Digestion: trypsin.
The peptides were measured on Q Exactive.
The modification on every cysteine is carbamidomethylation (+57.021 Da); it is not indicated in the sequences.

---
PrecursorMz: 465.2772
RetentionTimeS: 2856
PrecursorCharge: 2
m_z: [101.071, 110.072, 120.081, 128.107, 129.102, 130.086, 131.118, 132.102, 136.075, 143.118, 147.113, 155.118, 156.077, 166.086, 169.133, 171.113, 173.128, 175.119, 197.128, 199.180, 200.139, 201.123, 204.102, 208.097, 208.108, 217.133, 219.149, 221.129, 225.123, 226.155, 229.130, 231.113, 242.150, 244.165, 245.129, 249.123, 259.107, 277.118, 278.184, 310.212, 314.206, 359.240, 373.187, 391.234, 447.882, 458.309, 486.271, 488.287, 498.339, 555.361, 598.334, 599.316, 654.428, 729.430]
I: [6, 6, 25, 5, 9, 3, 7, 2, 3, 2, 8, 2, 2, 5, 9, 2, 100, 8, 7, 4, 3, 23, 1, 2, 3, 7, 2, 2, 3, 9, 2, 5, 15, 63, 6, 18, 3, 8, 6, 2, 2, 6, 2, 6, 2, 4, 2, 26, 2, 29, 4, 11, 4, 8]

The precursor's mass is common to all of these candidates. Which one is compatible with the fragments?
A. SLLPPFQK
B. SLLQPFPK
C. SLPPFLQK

B (SLLQPFPK). Count the b and y ions that match: 4 for A, 7 for B and 3 for C.

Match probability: 99%
Fragment matches: 101.071 = imm(Q), 120.081 = imm(F), 129.102 = y1-H2O, 130.086 = y1-NH3, 147.113 = y1, 173.128 = a2, 201.123 = b2, 217.133 = int(PF-CO), 226.155 = y2-H2O, 242.150 = int(LQ), 244.165 = y2, 245.129 = int(PF), 314.206 = b3, 373.187 = int(QPF), 391.234 = y3, 486.271 = int(LQPF), 488.287 = y4, 599.316 = y5-NH3, 729.430 = y6